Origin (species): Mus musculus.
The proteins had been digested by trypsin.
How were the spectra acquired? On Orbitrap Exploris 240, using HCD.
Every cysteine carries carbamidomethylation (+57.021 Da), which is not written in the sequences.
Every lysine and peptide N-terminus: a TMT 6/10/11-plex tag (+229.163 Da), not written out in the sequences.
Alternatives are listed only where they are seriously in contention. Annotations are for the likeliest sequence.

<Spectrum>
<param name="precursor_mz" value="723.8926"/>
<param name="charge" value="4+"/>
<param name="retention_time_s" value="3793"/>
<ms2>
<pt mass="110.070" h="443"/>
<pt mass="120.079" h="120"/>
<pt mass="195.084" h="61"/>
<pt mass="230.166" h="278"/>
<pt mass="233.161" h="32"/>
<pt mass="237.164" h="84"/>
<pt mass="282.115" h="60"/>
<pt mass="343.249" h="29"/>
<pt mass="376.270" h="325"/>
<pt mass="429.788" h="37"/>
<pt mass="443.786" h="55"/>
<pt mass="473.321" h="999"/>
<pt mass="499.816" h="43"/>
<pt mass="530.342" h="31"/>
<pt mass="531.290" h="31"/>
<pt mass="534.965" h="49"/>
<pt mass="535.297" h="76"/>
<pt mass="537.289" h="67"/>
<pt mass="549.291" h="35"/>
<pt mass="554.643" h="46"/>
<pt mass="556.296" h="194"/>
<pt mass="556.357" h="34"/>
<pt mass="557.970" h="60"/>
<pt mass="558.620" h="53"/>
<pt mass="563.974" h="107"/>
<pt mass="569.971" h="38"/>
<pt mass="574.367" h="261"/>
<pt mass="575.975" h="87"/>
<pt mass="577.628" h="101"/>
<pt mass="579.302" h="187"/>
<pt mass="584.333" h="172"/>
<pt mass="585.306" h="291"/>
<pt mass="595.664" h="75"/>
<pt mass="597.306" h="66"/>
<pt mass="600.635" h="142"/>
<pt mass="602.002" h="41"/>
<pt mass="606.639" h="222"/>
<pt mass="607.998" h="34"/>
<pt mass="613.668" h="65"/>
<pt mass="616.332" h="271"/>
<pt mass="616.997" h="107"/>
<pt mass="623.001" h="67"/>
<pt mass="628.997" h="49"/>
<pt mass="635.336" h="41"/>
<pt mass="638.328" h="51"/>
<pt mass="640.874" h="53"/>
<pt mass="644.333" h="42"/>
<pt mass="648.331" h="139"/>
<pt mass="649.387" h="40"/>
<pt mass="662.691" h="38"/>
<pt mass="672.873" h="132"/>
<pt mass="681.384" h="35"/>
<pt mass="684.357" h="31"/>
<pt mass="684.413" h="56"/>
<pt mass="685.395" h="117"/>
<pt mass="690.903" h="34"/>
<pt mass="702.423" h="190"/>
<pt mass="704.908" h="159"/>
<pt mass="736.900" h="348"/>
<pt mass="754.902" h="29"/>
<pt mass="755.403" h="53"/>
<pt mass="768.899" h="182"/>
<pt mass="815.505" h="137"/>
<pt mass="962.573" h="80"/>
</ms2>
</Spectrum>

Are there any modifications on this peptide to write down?
Yes, it has oxidation on M5 and oxidation on M6.

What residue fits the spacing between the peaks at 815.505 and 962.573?
They sit 147.068 apart, and that matches phenylalanine (F) (residue mass 147.068).

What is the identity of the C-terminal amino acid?
The residue is lysine (K).

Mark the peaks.
imm. H (110.070), imm. F (120.079), internal-HG (195.084), tag ion (230.166), y2^2 (237.164), internal-HGS (282.115), b1 (343.249), y1 (376.270), b4^2 (443.786), y2 (473.321), y3-H2O (556.357), b10^3 (558.620), y3 (574.367), b11^3 (577.628), b12^3 (606.639), y18^4 (638.328), b13^3 (644.333), b7^2 (648.331), y4-H2O (684.413), y4-NH3 (685.395), y4 (702.423), b9^2 (768.899), y5 (815.505), y6 (962.573)

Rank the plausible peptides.
LKGEM(+15.99)M(+15.99)DLQHGSLFLQTPK (confident)